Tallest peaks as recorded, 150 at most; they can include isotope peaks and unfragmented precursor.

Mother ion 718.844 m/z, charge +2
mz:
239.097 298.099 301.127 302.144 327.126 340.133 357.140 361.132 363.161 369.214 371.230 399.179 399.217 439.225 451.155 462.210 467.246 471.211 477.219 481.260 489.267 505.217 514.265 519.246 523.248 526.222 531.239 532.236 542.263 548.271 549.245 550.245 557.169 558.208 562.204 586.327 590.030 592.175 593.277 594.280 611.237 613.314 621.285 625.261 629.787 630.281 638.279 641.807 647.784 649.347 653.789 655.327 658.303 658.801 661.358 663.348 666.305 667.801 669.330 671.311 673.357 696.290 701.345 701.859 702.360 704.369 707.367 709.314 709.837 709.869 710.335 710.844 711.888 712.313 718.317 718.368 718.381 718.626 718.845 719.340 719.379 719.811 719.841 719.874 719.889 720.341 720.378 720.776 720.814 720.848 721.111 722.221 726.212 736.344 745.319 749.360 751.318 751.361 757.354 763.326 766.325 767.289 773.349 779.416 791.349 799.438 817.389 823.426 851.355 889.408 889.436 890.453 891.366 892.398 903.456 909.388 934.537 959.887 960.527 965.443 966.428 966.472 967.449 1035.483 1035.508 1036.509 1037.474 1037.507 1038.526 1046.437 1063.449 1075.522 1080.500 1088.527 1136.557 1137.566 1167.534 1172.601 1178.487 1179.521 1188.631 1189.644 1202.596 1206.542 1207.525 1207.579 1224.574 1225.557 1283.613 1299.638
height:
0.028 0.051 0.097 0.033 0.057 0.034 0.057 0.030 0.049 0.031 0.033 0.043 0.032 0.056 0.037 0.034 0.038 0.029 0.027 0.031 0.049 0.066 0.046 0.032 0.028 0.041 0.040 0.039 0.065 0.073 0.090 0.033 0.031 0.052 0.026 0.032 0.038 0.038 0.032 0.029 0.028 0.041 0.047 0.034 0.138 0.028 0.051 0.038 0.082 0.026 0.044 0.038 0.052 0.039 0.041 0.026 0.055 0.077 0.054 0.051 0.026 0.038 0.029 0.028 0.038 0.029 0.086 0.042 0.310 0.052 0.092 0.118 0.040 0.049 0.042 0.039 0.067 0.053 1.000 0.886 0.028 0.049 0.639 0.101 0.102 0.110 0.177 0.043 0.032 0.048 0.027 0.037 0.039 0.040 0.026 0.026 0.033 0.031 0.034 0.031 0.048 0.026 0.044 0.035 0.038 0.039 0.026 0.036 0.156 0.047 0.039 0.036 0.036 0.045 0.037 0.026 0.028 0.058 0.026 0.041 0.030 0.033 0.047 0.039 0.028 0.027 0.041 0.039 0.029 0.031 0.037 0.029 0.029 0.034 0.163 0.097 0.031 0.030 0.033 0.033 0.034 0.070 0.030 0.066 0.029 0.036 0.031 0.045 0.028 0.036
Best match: HYTFASGSPDNIK, probability 0.99
Modified residues: none; Molecular formula: C64H93N17O21; Calculated mass: 1435.6732 Da; Explained intensity: 43%; Bonds covered: 8 of 12; Protein match: Pleiotropic regulator 1 (PLRG1, O43660); Position in protein: 384-396; Organism: Homo sapiens; Observed mass: 1435.673 Da; Order not fixed by the main ion series: A5-G7, N11-K13
Peak assignments: 301.127 b2, 357.140 internal-GSPD, 489.267 y4, 531.239 b4-H2O, 532.236 b10^2, 549.245 b4, 550.245 b4 iso1, 586.327 y5, 641.807 y12-NH3^2, 673.357 y6, 709.837 precursor-H2O^2, 710.335 precursor-H2O^2 iso1, 718.845 precursor^2, 719.340 precursor^2 iso1, 719.841 precursor^2 iso2, 720.341 precursor^2 iso3, 851.355 b8, 1035.508 y10, 1036.509 y10 iso1, 1063.449 b10, 1136.557 y11, 1137.566 y11 iso1, 1299.638 y12

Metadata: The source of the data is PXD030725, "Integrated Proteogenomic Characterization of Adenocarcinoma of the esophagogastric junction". Material from Homo sapiens was analysed. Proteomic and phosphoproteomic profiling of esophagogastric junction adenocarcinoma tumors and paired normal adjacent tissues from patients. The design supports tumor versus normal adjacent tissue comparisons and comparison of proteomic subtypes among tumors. Sample conditions: material: esophagogastric junction tissue. Protein cleavage by trypsin. Instrument for these spectra: autoflex.